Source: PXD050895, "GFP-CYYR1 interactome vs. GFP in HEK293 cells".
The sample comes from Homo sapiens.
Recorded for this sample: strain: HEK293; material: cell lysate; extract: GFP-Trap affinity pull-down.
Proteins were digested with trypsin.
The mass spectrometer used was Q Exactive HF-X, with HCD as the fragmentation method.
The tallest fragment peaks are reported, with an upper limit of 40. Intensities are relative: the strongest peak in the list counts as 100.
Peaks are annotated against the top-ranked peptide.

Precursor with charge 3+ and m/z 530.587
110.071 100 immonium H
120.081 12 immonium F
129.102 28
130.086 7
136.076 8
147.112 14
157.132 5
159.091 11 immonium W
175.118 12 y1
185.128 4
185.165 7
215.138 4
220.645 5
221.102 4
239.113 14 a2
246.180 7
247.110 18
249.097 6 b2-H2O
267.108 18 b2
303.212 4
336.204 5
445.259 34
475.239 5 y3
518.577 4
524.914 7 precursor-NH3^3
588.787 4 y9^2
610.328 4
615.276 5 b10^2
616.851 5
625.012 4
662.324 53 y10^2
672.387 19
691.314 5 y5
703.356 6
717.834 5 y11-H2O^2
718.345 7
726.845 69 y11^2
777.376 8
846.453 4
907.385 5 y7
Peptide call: HEFIRSESENWR [99%]
Matched intensity: 60%
Protein: GRB10-interacting GYF protein 2 (GIGYF2, Q6Y7W6)
Residues: 194-205
Organism: Homo sapiens
Order taken from the database: I4-R5, S6-E7, S8-E9